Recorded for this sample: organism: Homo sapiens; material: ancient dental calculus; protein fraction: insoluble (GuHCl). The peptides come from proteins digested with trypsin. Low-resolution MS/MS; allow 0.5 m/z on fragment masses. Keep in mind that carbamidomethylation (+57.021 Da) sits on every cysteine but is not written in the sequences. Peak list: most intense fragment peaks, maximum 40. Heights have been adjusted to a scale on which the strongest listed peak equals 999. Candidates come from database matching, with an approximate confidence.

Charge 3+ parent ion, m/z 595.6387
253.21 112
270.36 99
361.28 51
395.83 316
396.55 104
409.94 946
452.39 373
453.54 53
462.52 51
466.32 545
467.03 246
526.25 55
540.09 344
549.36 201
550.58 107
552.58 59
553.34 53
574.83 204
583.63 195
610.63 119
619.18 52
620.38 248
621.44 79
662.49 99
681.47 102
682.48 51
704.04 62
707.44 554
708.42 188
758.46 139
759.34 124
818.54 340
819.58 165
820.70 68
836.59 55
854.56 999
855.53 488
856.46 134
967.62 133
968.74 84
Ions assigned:
b2-NH3 253.21
b2 270.36
y3 361.28
b7++ 409.94
y4 462.52
b8++ 466.32
b9++ 540.09
y5 549.36
b10++ 583.63
b11++ 619.18
y6 620.38
y6 isotope 621.44
b12++ 662.49
b6 or y12++ 681.47
b13-H2O++ 704.04
y7 707.44
y7 isotope 708.42
y14++ 758.46
b7 818.54
b7 isotope 819.58
y15++ 836.59
y8 854.56
y8 isotope 855.53
y9 967.62
y9 isotope 968.74
Ranked matches:
  IRPGQEHLFSASTGER, probability 99%
Formula: C76H121N25O25 | Share of listed intensity explained: 75% | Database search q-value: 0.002 | Order taken from the database: P3-H7, G14-R16